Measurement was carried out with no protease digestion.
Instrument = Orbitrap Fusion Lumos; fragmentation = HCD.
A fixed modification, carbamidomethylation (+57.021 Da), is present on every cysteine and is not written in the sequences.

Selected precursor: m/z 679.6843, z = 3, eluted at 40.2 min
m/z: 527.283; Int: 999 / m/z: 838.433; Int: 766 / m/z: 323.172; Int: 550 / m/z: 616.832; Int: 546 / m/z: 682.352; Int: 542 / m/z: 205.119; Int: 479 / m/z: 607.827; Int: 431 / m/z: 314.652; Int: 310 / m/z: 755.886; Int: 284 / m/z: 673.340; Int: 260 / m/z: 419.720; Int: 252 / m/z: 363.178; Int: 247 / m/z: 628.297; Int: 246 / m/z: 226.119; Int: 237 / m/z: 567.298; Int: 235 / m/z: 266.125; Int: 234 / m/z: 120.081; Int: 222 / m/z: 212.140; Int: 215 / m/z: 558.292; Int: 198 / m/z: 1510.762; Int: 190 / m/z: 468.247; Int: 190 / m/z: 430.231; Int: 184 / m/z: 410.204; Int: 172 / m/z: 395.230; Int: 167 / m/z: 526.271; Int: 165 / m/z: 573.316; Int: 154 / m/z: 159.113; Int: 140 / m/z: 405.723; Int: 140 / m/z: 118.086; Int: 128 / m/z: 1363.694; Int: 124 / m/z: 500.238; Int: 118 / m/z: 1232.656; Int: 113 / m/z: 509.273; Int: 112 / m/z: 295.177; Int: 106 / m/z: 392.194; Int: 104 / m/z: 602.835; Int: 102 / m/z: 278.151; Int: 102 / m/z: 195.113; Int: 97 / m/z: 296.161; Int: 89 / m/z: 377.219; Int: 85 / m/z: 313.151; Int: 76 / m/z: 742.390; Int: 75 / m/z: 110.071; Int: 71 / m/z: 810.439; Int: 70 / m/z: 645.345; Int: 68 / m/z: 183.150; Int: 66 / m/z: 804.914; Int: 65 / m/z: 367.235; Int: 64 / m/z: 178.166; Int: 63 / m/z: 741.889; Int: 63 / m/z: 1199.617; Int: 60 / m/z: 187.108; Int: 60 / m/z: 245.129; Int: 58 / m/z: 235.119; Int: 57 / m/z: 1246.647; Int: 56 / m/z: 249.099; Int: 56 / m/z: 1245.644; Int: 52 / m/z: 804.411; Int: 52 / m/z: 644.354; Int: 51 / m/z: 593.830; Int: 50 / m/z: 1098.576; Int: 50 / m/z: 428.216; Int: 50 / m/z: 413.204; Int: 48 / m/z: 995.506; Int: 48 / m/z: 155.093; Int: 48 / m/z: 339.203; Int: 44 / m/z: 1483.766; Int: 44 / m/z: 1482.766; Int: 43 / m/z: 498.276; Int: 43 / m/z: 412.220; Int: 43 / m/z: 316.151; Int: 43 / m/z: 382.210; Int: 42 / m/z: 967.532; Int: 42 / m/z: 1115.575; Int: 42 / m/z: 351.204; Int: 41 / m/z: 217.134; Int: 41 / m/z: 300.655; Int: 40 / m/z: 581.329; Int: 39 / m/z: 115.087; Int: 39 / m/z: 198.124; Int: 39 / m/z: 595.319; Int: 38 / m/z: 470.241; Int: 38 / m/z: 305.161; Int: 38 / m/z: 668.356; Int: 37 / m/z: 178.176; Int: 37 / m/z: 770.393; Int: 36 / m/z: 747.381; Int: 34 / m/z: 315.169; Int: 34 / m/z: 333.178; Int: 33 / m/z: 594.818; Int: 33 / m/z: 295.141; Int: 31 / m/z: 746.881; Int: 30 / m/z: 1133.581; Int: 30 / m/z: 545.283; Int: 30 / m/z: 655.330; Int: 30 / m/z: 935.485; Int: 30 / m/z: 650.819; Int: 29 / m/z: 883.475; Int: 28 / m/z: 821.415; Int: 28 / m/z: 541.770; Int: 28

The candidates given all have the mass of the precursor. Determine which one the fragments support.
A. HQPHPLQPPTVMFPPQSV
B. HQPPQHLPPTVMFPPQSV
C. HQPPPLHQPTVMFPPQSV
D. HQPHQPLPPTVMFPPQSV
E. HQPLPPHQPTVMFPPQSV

D.

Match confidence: near certain, 99%
Fragment ions: 110.071 = immonium H, 118.086 = y1, 120.081 = immonium F, 187.108 = y2-H2O, 195.113 = int(PP), 198.124 = int(QP-CO), 205.119 = y2, 217.134 = int(FP-CO), 226.119 = int(QP), 235.119 = int(PH), 245.129 = int(FP), 249.099 = b2-NH3, 266.125 = b2, 278.151 = int(PPT-H2O), 295.141 = int(PQS-H2O), 296.161 = int(PPT), 313.151 = int(PQS), 314.652 = b5++, 315.169 = y3-H2O, 316.151 = y3-NH3, 323.172 = int(PPQ), 333.178 = y3, 339.203 = int(QPL), 363.178 = b3, 395.230 = int(PPTV), 410.204 = int(PPQS), 412.220 = y4-H2O, 413.204 = y4-NH3, 419.720 = b7++, 430.231 = y4, 468.247 = b8++, 470.241 = int(FPPQ), 500.238 = b4, 509.273 = y5-H2O, 526.271 = int(PPTVM), 527.283 = y5, 558.292 = b10-H2O++, 567.298 = b10++, 573.316 = int(PHQPL), 607.827 = b11-H2O++, 616.832 = b11++, 628.297 = b5, 673.340 = int(PPTVMF), 682.352 = b12++, 746.881 = b13-H2O++, 747.381 = b13-H2O++ isotope, 755.886 = b13++, 804.411 = b14++, 804.914 = b14++ isotope, 810.439 = a7, 821.415 = b7-NH3, 838.433 = b7, 935.485 = b8, 1115.575 = b10-H2O, 1133.581 = b10, 1199.617 = y11, 1232.656 = b11, 1363.694 = b12, 1482.766 = a13, 1483.766 = a13 isotope, 1510.762 = b13